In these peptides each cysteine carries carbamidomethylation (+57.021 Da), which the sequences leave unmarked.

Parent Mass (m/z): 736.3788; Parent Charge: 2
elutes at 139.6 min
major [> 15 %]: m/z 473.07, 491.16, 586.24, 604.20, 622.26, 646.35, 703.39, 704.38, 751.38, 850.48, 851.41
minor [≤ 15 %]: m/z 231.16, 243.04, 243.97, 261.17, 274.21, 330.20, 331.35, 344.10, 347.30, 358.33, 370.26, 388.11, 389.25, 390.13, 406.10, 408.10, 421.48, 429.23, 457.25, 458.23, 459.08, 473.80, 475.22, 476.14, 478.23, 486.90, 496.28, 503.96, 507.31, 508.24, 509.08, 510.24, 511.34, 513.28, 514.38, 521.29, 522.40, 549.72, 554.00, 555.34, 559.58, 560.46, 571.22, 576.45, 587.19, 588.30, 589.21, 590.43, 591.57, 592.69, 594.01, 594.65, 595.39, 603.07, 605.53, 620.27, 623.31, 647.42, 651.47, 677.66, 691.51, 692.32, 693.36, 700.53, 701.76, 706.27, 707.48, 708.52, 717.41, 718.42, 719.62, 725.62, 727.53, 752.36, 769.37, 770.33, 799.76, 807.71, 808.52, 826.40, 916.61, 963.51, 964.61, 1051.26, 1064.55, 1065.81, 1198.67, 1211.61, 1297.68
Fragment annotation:
274.21: y2
646.35: y5
703.39: y6
850.48: y7
963.51: y8
1064.55: y9
1211.61: y10
261.17: b2
408.10: b3
622.26: b5
769.37: b6
826.40: b7
1198.67: b10
1297.68: b11
243.04: b2-18
491.16: b4-18
604.20: b5-18
751.38: b6-18
808.52: b7-18
623.31: b5 M+1
647.42: y5 M+1
704.38: y6 M+1
752.36: b6-18 M+1
770.33: b6 M+1
851.41: y7 M+1
Peptide: EMFTLFGPQFVR
Probability correct: 0.99
Modified residues: none
Formula: C70H102N16O17S
Intensity explained: 59%
Bonds covered: 8 of 11
Organism: Escherichia coli
Measured neutral mass: 1470.743 Da

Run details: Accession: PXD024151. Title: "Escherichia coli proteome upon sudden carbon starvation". Sample organism: Escherichia coli. Conditions of this sample: material: cells. Digestion: trypsin. MS instrument: LTQ Orbitrap Elite | fragmentation: CID. Low-resolution MS/MS; allow 0.5 m/z on fragment masses.